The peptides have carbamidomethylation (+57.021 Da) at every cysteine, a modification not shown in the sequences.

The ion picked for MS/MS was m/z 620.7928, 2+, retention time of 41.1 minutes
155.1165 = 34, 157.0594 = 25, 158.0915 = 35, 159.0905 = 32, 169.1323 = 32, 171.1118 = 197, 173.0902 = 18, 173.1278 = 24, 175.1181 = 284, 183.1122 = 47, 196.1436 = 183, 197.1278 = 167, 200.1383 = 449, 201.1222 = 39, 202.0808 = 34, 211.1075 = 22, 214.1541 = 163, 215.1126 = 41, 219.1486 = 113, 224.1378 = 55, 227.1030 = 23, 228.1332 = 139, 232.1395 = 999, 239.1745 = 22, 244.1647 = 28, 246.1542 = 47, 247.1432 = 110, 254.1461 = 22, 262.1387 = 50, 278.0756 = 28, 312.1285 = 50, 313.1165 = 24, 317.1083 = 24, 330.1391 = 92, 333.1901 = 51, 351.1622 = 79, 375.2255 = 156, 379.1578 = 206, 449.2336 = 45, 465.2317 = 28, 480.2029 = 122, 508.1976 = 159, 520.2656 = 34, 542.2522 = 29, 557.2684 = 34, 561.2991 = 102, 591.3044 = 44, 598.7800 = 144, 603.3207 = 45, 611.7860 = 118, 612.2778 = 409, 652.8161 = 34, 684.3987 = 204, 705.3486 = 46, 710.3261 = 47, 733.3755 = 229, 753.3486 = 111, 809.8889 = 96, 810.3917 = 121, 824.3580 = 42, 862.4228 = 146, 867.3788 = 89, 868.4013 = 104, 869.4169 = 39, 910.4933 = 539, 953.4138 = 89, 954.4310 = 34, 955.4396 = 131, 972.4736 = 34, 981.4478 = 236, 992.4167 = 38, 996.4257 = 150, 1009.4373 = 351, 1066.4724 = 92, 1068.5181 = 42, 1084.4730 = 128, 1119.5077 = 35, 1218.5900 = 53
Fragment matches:
175.1181 y1
232.1395 y2
733.3755 y7
862.4228 y8
228.1332 b2
379.1578 b3
508.1976 b4
1009.4373 b9
1066.4724 b10
158.0915 y1-NH3
215.1126 y2-NH3
996.4257 y9-NH3
211.1075 b2-NH3
992.4167 b9-NH3
200.1383 a2
351.1622 a3
480.2029 a4
981.4478 a9
611.7860 precursor-H2O^2
612.2778 precursor-NH3^2
Best match: NLEEGTITEGR with a sodium ion in place of a proton (+21.982 Da) (unlocalised) [probable]
Observed mass: 1239.571 Da

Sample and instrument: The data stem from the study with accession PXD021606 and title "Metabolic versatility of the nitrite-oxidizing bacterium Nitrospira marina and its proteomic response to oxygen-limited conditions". Biological source: Nitrospira marina Nb-295. Recorded for this sample: strain: Nb-295; material: cells. Peptides were produced with trypsin as the protease. Acquisition instrument: Q Exactive.